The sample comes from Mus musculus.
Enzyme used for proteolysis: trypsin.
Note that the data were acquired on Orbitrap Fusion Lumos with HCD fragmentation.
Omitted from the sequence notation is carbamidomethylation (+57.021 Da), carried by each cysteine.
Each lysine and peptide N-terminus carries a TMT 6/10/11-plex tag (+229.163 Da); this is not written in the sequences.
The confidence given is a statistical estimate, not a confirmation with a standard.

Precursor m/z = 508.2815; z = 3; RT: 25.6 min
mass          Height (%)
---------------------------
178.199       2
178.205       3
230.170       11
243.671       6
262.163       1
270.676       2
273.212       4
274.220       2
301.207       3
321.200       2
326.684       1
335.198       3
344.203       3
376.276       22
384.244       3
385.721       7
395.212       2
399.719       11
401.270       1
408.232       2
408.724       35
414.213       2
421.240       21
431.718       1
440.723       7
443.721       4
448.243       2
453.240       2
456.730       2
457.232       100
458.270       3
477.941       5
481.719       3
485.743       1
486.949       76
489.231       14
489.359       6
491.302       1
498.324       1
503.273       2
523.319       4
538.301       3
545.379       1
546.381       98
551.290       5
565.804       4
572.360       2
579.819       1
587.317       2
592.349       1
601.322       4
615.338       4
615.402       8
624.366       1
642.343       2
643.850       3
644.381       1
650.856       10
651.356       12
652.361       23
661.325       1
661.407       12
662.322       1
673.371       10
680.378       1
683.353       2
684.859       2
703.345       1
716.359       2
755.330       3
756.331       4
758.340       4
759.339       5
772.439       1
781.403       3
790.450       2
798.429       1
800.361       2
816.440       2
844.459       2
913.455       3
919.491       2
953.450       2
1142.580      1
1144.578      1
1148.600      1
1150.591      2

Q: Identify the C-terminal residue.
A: K, that is, lysine.

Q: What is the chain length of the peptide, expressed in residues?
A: It contains 9 residues.

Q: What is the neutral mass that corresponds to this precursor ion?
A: Evaluating 3 × (m/z − 1.00728) gives 1521.823 Da.

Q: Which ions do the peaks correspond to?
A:
m/z 230.170: intact tag
m/z 273.212: a1
m/z 301.207: b1
m/z 376.276: y1
m/z 384.244: b2-CH4SO
m/z 431.718: b5²⁺
m/z 448.243: b2
m/z 486.949: p-CH4SO³⁺
m/z 489.231: b6²⁺
m/z 489.359: y2
m/z 538.301: y7²⁺
m/z 546.381: y3
m/z 587.317: b3-NH3
m/z 644.381: y4-NH3
m/z 661.407: y4
m/z 716.359: b4-NH3
m/z 772.439: y5-H2O
m/z 790.450: y5
m/z 798.429: b5-CH4SO
m/z 913.455: b6-CH4SO
m/z 919.491: y6

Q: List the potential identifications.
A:
1) AM[Oxidation]REEN[Deamidated]GLK (confidence 99%)

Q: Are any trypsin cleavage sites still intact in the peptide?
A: 1, after R3.

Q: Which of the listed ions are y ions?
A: y1, y2, y3, y4, y5, y6 and y7.

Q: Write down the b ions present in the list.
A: b1, b2, b5 and b6.

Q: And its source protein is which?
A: Glutamine synthetase (Glul, P15105), residues 260 to 268; it is shared, with other genes numbering 1.